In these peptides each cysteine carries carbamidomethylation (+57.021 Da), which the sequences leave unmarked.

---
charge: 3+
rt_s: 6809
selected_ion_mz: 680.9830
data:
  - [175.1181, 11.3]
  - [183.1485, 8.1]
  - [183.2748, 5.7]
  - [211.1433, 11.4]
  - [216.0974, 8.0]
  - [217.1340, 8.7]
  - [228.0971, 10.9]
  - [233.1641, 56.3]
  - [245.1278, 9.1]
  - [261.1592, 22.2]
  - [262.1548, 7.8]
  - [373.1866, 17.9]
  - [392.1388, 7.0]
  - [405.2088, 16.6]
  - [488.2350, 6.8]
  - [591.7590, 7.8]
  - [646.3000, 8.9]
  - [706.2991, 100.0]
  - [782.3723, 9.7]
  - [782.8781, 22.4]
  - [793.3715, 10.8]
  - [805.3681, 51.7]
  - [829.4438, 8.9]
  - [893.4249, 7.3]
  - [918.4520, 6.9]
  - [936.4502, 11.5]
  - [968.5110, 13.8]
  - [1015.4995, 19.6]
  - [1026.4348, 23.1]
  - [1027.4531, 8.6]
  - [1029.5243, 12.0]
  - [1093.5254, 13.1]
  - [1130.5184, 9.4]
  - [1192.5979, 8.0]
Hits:
  LFSASEFEDPLVGEDTER	99%
Theoretical neutral mass: 2039.9324 Da; Mass error: -2.6 ppm; Matched intensity: 62%; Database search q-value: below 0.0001; Precursor neutral mass: 2039.927 Da; Order not fixed by the main ion series: L1-F2, S3-F7, G13-D15, T16-E17
Matched peaks: y1 = 175.1181; internal PL-CO = 183.1485; internal PL = 211.1433; a2 = 233.1641; b2 = 261.1592; y3 = 405.2088; y6 = 706.2991; b7 = 782.3723; y7 = 805.3681; y8 = 918.4520; y9 = 1015.4995; b9 = 1026.4348; y10 = 1130.5184

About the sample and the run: Sample from Homo sapiens. The proteins underwent trypsin digestion. Acquired on Orbitrap Fusion Lumos.